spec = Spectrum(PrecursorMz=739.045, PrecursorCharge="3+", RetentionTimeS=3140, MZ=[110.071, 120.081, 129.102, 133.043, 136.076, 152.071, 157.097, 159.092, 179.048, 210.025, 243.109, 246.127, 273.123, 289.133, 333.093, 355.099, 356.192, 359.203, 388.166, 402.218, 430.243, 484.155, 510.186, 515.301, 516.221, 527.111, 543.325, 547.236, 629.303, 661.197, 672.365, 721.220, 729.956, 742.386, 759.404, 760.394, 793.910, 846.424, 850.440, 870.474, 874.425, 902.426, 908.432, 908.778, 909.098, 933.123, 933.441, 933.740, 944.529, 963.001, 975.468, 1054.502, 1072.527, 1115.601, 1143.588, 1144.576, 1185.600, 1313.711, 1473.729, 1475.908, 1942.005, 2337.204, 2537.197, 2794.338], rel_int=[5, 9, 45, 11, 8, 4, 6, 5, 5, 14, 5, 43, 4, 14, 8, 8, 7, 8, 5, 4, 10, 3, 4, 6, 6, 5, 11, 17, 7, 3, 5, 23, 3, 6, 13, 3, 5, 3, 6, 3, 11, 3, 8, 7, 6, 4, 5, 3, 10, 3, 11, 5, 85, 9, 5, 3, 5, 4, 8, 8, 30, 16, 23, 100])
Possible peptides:
1) C[+57.0215]INQLLC[+57.0215]KLPTDSELAPRS (confidence 99%)
Calculated mass: 2214.1137 Da
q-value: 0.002
From protein: Selenoprotein P (SELENOP, P49908)
Protein positions: 281-299
Neutral mass: 2214.113 Da
Residues whose order the peaks leave open: C1-I2, P17-S19
What each peak is: a1 133.04, internal-NQ 243.11, a2 246.13, internal-C[+57.0215]K 289.13, internal-INQ 356.19, y3 359.20, b3 388.17, internal-LC[+57.0215]K 402.22, y4 430.24, internal-LLC[+57.0215]K 515.30, b4 516.22, y5 543.33, b5 629.30, y6 672.37, b6 742.39, y7 759.40, y14(2+) 793.91, y15(2+) 850.44, y8 874.43, b7 902.43, y17-NH3(2+) 963.00, y9 975.47, y10-H2O 1054.50, y10 1072.53, a9 1115.60, b9 1143.59, y11 1185.60, y12 1313.71, y13 1473.73, y17 1942.01

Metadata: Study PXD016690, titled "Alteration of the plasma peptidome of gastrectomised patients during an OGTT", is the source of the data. Organism: Homo sapiens. Sample conditions: material: blood plasma; extract: acetonitrile precipitation and HLB solid-phase extraction (peptides). No protease was added before measurement. Instrument of acquisition: Q Exactive.